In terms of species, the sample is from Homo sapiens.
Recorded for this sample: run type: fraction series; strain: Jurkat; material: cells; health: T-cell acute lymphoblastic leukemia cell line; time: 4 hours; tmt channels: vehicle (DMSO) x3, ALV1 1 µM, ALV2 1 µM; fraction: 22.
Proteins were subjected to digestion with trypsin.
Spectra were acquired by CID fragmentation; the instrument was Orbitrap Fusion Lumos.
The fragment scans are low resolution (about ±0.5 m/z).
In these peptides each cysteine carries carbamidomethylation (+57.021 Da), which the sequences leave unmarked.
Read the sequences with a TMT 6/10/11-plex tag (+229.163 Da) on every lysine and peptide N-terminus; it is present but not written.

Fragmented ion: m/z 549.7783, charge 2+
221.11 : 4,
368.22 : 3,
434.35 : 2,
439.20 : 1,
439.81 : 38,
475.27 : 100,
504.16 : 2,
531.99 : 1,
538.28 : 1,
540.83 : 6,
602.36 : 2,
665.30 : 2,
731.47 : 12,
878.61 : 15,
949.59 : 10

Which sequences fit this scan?
#1 GFPAEFAM - 0.99

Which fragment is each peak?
{"221.11": "y(2)", "368.22": "y(3)", "665.30": "y(6)", "434.35": "b(2)", "602.36": "b(4)", "731.47": "b(5)", "878.61": "b(6)", "949.59": "b(7)", "540.83": "p-H2O 2+"}

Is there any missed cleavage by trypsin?
Missed cleavages: none.

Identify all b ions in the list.
b2, b4, b5, b6 and b7.

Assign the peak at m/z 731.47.
The m/z 731.47 peak is b(5), meaning the first 5 residues (GFPAE), charge 1+.